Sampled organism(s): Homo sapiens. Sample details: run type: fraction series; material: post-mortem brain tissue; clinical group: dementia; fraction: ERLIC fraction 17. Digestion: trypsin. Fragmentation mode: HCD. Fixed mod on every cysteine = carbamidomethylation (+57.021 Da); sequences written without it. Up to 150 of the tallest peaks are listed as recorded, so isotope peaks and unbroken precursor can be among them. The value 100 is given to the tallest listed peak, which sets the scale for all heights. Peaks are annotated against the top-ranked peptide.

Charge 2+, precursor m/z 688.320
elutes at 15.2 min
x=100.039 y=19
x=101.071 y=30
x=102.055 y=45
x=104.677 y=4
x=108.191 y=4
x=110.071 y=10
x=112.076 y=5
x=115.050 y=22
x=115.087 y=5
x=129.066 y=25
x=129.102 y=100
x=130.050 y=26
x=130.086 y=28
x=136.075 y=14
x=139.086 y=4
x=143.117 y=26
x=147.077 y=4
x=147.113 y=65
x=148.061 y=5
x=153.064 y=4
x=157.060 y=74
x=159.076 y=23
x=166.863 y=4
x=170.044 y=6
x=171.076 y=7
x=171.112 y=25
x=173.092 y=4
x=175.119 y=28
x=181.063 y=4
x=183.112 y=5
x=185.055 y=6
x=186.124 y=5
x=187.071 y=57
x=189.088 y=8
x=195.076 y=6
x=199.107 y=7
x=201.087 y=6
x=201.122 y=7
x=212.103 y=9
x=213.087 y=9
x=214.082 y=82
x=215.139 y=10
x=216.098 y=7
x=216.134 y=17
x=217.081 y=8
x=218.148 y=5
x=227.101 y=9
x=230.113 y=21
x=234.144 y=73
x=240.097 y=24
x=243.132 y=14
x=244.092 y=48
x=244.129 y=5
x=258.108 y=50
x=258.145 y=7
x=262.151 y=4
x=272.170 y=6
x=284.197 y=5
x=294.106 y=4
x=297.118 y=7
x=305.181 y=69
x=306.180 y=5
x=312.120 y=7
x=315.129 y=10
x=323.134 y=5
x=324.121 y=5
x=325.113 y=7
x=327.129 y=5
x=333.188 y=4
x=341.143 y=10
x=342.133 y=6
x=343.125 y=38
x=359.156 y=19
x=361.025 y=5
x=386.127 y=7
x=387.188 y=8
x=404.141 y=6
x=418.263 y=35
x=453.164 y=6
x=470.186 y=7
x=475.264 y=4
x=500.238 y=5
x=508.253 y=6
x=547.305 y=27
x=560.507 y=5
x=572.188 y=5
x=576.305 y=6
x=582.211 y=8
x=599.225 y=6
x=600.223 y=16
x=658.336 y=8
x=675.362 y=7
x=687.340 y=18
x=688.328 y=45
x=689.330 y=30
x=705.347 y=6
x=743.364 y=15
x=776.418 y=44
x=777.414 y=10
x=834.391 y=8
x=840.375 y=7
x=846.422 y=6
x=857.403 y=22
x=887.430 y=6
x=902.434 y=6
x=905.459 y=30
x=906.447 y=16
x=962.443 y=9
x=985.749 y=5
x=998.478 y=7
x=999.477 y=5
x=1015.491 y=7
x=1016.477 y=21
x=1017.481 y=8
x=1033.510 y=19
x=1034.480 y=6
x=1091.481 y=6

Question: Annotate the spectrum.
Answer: y1 +K = 147.113, y2 +S = 234.144, y3 +A = 305.181, y4 +L = 418.263, y5 +E = 547.305, y6 +Q = 675.362, y7 +T = 776.418, y8 +E = 905.459, y9 +Q = 1033.510, b1 +(+42.01)-G = 100.039, b2 +G = 157.060, b3 +G = 214.082, b4 +E = 343.125, b6 +QE = 600.223, y1-H2O = 129.102, y1-NH3 = 130.086, y2-H2O = 216.134, y6-NH3 = 658.336, y8-H2O = 887.430, y9-H2O = 1015.491, y9-NH3 = 1016.477, y9-H2O²⁺ = 508.253, b4-H2O = 325.113, b5-H2O = 453.164, b6-H2O = 582.211, a2 = 129.066, a4 = 315.129, int. GG = 115.050, int. AS = 159.076, int. GE = 187.071, int. TQ-H2O = 212.103, int. EL-CO = 215.139, int. TQ = 230.113, int. EQ-H2O = 240.097, int. EL = 243.132, int. GGE = 244.092, int. EQ = 258.108, int. QET-H2O = 341.143, int. QET = 359.156, imm Q = 101.071, imm E = 102.055, y9-NH3 M+1 = 1017.481

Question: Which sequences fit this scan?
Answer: (+42.01)-GGGEQETQELASK
Probability: 99%
Other possibilities: none

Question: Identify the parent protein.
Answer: Transcriptional regulator protein Pur-beta (PURB, Q96QR8), residues 25 to 37.